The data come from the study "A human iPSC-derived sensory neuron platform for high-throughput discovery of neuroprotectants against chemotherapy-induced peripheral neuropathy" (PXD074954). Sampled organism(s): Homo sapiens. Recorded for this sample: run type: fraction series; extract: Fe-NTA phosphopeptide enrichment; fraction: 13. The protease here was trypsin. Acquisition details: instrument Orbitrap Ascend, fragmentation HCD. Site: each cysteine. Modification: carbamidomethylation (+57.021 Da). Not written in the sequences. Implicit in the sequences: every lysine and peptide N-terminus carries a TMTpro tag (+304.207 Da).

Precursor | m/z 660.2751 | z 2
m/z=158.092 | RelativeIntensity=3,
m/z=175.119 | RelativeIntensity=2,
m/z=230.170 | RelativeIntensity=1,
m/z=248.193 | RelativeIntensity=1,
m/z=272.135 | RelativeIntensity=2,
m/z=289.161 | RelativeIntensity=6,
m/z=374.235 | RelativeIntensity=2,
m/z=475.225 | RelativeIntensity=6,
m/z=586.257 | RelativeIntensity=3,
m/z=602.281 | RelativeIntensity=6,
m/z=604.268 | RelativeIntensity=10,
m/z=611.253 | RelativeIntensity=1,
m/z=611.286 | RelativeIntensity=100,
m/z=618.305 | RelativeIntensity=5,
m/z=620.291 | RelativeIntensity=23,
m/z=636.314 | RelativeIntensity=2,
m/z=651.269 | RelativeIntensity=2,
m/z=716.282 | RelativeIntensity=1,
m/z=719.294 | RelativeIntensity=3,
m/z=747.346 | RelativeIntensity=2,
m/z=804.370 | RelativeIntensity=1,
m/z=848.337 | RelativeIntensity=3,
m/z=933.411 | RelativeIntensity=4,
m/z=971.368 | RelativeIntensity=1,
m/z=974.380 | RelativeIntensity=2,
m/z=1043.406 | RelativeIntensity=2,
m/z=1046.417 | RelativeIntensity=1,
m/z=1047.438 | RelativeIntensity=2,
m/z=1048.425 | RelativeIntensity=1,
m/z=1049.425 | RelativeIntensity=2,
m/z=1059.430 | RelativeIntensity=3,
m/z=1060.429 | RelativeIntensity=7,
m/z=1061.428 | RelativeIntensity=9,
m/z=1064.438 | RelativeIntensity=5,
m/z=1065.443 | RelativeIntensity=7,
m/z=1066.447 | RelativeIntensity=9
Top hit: S[Phospho]EDEGEGGR [high, 99%]
Theoretical neutral mass: 1318.5363 Da
Cleavages seen: 6 of 8
Source protein: Histone deacetylase 2 (HDAC2, Q92769)
Stretches of unproven order: G5-E6
Peak identities:
m/z=158.092 | RelativeIntensity=3 | ann=y1-NH3,
m/z=175.119 | RelativeIntensity=2 | ann=y1,
m/z=230.170 | RelativeIntensity=1 | ann=unknown,
m/z=248.193 | RelativeIntensity=1 | ann=unknown,
m/z=272.135 | RelativeIntensity=2 | ann=y3-NH3,
m/z=289.161 | RelativeIntensity=6 | ann=y3,
m/z=374.235 | RelativeIntensity=2 | ann=unknown,
m/z=475.225 | RelativeIntensity=6 | ann=y5,
m/z=586.257 | RelativeIntensity=3 | ann=y6-H2O,
m/z=602.281 | RelativeIntensity=6 | ann=unknown,
m/z=604.268 | RelativeIntensity=10 | ann=y6,
m/z=611.253 | RelativeIntensity=1 | ann=unknown,
m/z=611.286 | RelativeIntensity=100 | ann=precursor-H3PO4++,
m/z=618.305 | RelativeIntensity=5 | ann=b3-H3PO4,
m/z=620.291 | RelativeIntensity=23 | ann=unknown,
m/z=636.314 | RelativeIntensity=2 | ann=unknown,
m/z=651.269 | RelativeIntensity=2 | ann=precursor-H2O++,
m/z=716.282 | RelativeIntensity=1 | ann=b3,
m/z=719.294 | RelativeIntensity=3 | ann=y7,
m/z=747.346 | RelativeIntensity=2 | ann=b4-H3PO4,
m/z=804.370 | RelativeIntensity=1 | ann=b5-H3PO4,
m/z=848.337 | RelativeIntensity=3 | ann=y8,
m/z=933.411 | RelativeIntensity=4 | ann=b6-H3PO4,
m/z=971.368 | RelativeIntensity=1 | ann=unknown,
m/z=974.380 | RelativeIntensity=2 | ann=unknown,
m/z=1043.406 | RelativeIntensity=2 | ann=unknown,
m/z=1046.417 | RelativeIntensity=1 | ann=unknown,
m/z=1047.438 | RelativeIntensity=2 | ann=unknown,
m/z=1048.425 | RelativeIntensity=1 | ann=unknown,
m/z=1049.425 | RelativeIntensity=2 | ann=unknown,
m/z=1059.430 | RelativeIntensity=3 | ann=unknown,
m/z=1060.429 | RelativeIntensity=7 | ann=unknown,
m/z=1061.428 | RelativeIntensity=9 | ann=unknown,
m/z=1064.438 | RelativeIntensity=5 | ann=unknown,
m/z=1065.443 | RelativeIntensity=7 | ann=unknown,
m/z=1066.447 | RelativeIntensity=9 | ann=unknown